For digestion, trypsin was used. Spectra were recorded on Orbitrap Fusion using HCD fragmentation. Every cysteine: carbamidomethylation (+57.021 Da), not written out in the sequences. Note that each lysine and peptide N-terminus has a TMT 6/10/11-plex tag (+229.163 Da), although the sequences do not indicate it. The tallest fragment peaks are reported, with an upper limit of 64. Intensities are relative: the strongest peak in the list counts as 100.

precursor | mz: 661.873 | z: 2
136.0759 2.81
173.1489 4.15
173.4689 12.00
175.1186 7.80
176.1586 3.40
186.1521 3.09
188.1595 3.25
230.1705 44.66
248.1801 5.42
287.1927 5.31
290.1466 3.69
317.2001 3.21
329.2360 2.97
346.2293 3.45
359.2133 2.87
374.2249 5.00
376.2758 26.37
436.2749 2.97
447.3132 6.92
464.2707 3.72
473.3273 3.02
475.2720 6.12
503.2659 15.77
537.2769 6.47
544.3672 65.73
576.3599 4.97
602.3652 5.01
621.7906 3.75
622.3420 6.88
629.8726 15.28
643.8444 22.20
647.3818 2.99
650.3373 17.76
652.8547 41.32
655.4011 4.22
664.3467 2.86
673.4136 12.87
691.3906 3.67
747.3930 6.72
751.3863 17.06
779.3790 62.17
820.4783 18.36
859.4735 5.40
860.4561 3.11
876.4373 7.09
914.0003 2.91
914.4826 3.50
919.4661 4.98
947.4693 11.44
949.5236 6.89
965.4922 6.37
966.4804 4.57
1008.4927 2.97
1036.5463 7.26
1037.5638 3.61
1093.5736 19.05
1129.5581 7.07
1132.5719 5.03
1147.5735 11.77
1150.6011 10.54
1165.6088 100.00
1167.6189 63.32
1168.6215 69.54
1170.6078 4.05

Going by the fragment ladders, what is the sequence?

The precursor has m/z 661.873 and charge 2+, which gives a neutral mass of 1321.731 Da.

For the y series, read from the C-terminus and start from water plus a proton (19.018):
y1 376.2758: +357.2580 = K(+229.16)
y2 447.3132: +71.0374 = A
y3 544.3672: +97.0540 = P
y4 673.4136: +129.0464 = E
y5 820.4783: +147.0647 = F
y6 949.5236: +129.0453 = E
y7 1036.5463: +87.0227 = S
Between the last y ion and the whole peptide (MH+): 286.19 = G with the terminal +229.16

Stepping through the b ions from the N-terminus, beginning from a proton (1.007):
b1 287.1927: +286.1854 = G with the terminal +229.16
b2 374.2249: +87.0322 = S
b3 503.2659: +129.0410 = E
b4 650.3373: +147.0714 = F
b5 779.3790: +129.0417 = E
b6 876.4373: +97.0583 = P
b7 947.4693: +71.0320 = A
From the last b ion to the whole peptide (MH+ - H2O): 357.26 = K(+229.16)

The peptide matched here is GSEFEPAK; its mass is calculated as 1321.728 Da.

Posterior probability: 99%
Peak assignments: y1+ = 376.2758; y2+ = 447.3132; y3+ = 544.3672; y4+ = 673.4136; y5+ = 820.4783; y6+ = 949.5236; y7+ = 1036.5463; b1+ = 287.1927; b2+ = 374.2249; b3+ = 503.2659; b4+ = 650.3373; b5+ = 779.3790; b6+ = 876.4373; b7+ = 947.4693; y4-H2O+ = 655.4011; a2+ = 346.2293; a4+ = 622.3420; a5+ = 751.3863; cleaved tag = 230.1705